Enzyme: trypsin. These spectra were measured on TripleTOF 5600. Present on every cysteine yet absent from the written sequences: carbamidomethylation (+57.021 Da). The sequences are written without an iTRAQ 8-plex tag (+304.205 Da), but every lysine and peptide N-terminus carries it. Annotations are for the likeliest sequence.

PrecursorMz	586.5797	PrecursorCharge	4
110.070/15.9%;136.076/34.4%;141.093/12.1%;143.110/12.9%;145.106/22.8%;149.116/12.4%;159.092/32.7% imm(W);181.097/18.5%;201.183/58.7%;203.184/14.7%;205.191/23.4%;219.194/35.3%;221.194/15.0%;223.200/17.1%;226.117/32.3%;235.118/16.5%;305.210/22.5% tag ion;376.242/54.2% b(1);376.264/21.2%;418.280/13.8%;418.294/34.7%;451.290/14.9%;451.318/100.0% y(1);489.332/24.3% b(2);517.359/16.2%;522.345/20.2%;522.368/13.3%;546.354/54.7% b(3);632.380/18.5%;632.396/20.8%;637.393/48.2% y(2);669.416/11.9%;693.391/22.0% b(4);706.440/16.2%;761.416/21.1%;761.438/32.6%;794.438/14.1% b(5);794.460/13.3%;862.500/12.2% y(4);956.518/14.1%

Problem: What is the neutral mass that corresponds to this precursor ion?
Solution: 2342.290 Da; that is (m/z − 1.00728) times 4.

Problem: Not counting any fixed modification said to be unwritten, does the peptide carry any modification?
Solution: Yes, report oxidation on M4.

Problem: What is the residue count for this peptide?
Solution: 16 amino acid residues.

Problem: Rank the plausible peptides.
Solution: ALGM[+15.9949]TPTAFSALPQWK
Match probability: 0.99

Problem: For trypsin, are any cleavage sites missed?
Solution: Missed sites: 0.

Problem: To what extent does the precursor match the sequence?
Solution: The theoretical m/z is 586.5802, which gives an error of -0.9 ppm.